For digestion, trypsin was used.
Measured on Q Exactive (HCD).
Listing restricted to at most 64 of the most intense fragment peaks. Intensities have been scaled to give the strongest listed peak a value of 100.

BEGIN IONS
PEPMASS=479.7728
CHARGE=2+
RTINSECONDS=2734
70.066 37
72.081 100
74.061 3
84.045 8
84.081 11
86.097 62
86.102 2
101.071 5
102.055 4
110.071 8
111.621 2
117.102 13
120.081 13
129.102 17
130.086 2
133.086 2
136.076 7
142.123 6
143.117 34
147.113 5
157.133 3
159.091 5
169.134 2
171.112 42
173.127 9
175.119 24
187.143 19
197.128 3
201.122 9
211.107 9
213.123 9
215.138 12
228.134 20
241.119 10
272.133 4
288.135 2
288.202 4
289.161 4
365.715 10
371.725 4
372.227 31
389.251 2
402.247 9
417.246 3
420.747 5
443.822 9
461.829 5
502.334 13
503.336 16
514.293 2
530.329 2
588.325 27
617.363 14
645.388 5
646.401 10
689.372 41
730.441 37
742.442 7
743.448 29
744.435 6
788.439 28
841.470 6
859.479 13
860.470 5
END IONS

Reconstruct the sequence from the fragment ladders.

The precursor ion at m/z 479.7728 carries charge 2+, so its neutral mass is 957.531 Da.

y ladder as read from the C-terminus, with water plus a proton (19.018) as the base:
y1 175.119: +156.101 = R
y2 289.161: +114.042 = N
y3 402.247: +113.086 = L/I
y4 588.325: +186.078 = W
y5 689.372: +101.047 = T
y6 788.439: +99.067 = V
y7 859.479: +71.040 = A
Last y ion to MH+: 99.06 = V

matched_peptide = VAVTWLNR; calculated_mass = 957.540 Da. Note that the steps do not separate L from I.

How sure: highly likely, 90%
Identified fragments: 72.081 Imm-V, 74.061 Imm-T, 86.097 Imm-L/I, 143.117 a2, 159.091 Imm-W, 171.112 b2, 173.127 int. VT-CO, 175.119 y1, 201.122 int. VT, 272.133 y2-NH3, 288.135 int. TW, 289.161 y2, 402.247 y3, 588.325 y4, 689.372 y5, 788.439 y6, 841.470 y7-H2O, 859.479 y7
Probable co-eluting peptide: VQLSLLER (2+, m/z 479.29): 228.134 b2, 417.246 y3, 530.329 y4, 617.363 y5, 730.441 y6